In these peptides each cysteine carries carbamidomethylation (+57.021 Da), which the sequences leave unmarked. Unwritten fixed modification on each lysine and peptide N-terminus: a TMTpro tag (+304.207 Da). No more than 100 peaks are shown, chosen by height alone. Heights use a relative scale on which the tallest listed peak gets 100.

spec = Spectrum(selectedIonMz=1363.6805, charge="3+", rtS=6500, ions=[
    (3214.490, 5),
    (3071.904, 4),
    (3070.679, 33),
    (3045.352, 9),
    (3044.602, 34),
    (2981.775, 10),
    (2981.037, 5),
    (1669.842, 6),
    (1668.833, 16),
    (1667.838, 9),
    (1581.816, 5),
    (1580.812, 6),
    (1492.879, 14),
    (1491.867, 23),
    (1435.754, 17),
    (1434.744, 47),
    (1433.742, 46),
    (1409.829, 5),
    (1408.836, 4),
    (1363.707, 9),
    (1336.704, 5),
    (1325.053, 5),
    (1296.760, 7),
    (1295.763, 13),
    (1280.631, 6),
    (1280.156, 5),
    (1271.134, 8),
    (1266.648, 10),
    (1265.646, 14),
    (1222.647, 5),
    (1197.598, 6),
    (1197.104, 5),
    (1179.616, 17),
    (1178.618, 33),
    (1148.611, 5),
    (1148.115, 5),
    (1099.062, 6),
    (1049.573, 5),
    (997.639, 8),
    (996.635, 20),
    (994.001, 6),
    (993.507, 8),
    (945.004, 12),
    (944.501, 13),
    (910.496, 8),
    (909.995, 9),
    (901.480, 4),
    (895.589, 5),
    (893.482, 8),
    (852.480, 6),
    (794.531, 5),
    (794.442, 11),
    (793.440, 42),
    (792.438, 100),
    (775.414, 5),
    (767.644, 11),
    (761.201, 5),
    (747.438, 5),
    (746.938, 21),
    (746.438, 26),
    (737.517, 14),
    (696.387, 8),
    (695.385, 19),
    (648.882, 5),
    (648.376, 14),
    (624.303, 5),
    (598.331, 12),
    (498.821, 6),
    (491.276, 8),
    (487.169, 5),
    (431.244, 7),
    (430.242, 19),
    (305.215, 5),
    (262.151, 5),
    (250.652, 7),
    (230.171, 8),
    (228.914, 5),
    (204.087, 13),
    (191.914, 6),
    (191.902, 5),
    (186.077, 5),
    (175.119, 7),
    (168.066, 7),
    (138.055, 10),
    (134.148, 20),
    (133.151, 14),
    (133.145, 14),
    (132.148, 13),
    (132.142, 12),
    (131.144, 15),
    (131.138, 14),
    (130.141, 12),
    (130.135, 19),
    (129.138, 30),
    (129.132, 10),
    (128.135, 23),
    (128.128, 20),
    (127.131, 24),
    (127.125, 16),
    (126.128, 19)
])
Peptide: KGTTPSDLT(ph)PDDS(ph)PLQSFPASPTSTPPPAPASR, 90%
Mods: phosphorylation on T9 and phosphorylation on S13
Calculated mass: 4087.9678 Da
Mass error: +12.7 ppm
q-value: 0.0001
Source protein: Junctophilin-3 (Jph3, Q9ET77)
Protein positions: 463-495
Measured neutral mass: 4088.020 Da
Assigned peaks:
126.128 → tag reporter
127.125 → tag reporter
127.131 → tag reporter
128.128 → tag reporter
128.135 → tag reporter
129.132 → tag reporter
129.138 → tag reporter
130.135 → tag reporter
130.141 → tag reporter
131.138 → tag reporter
131.144 → tag reporter
132.142 → tag reporter
132.148 → tag reporter
133.145 → tag reporter
133.151 → tag reporter
134.148 → tag reporter
175.119 → y1
262.151 → y2
305.215 → whole tag
430.242 → y4
431.244 → y4 iso1
498.821 → b4 2+
598.331 → y6
648.376 → b7 2+
648.882 → b7 2+ iso1
695.385 → y7
696.387 → y7 iso1
737.517 → b1
746.438 → b9-H3PO4 2+
746.938 → b9-H3PO4 2+ iso1
747.438 → b9-H3PO4 2+ iso2
775.414 → y8-NH3
792.438 → y8
793.440 → y8 iso1
794.442 → y8 iso2
794.531 → b2
852.480 → b11-H3PO4 2+
893.482 → y9
895.589 → b3
909.995 → b12-H3PO4 2+
910.496 → b12-H3PO4 2+ iso1
996.635 → b4
997.639 → b4 iso1
1178.618 → y12
1179.616 → y12 iso1
1265.646 → y13
1266.648 → y13 iso1
1295.763 → b7
1296.760 → b7 iso1
1408.836 → b8
1409.829 → b8 iso1
1433.742 → y15
1434.744 → y15 iso1
1435.754 → y15 iso2
1491.867 → b9-H3PO4
1492.879 → b9-H3PO4 iso1
1580.812 → y16
1581.816 → y16 iso1
1667.838 → y17
1668.833 → y17 iso1
1669.842 → y17 iso2

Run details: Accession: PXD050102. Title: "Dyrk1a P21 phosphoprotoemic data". The sample was prepared from Mus musculus. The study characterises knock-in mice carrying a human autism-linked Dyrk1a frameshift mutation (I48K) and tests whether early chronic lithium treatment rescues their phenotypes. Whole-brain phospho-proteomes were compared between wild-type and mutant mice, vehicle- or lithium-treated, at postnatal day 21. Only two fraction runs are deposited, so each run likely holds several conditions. Protease used: trypsin. MS/MS on Orbitrap Fusion, fragmentation by HCD.